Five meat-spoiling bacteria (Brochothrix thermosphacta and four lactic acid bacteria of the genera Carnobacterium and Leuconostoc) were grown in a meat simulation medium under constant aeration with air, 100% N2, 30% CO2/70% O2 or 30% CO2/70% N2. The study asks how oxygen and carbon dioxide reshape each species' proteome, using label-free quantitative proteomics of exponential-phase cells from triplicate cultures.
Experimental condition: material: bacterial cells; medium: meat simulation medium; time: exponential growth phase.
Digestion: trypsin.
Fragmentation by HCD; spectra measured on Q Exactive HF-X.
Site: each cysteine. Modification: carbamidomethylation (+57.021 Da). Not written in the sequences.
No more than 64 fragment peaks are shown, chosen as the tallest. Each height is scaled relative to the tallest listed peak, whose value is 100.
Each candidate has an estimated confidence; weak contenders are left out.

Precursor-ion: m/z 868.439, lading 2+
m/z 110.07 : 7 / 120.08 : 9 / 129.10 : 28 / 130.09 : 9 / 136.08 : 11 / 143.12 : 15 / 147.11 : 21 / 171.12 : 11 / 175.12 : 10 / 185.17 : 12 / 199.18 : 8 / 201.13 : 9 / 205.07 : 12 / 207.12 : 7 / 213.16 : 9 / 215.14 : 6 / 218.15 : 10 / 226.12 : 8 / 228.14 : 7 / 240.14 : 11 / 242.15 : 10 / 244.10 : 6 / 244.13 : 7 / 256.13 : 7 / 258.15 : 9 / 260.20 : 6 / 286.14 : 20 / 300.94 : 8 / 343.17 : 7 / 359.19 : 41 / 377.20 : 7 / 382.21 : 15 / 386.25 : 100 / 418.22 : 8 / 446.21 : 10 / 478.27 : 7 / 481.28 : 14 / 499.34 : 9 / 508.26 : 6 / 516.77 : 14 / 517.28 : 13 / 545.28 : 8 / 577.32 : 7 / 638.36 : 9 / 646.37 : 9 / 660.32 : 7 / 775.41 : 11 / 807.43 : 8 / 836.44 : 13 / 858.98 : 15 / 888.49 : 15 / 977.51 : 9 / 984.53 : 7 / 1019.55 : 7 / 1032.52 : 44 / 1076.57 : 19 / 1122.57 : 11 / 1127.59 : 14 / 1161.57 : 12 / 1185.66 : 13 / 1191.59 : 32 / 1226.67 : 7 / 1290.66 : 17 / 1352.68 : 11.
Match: AGLGM[Oxidation]VDGMLEM[Oxidation]IPAAK
Certainty: very high, 99%
Modifications: oxidation on M5 and oxidation on M12 | Share of listed intensity explained: 46% | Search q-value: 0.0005 | Observed mass: 1734.863 Da | Stretches of unproven order: A1-L3, G4-M5, G8-M9, P14-A15
Matched peaks:
* 386.25 = y4
* 1191.59 = y11
* 129.10 = y1-H2O
* 147.11 = y1
* 1076.57 = y10
* 1290.66 = y12
* 382.21 = b5-CH4SO
* 888.49 = y8
* 481.28 = b6-CH4SO
* 1127.59 = y11-CH4SO
* 240.14 = int(PAA)
* 775.41 = y7
* 218.15 = y2
* 446.21 = b5
* 242.15 = b3
* 201.13 = y2-NH3
* 130.09 = y1-NH3
* 499.34 = y5
* 646.37 = y6
* 545.28 = b6
* 418.22 = a5
* 660.32 = b7
* 228.14 = int(GLG)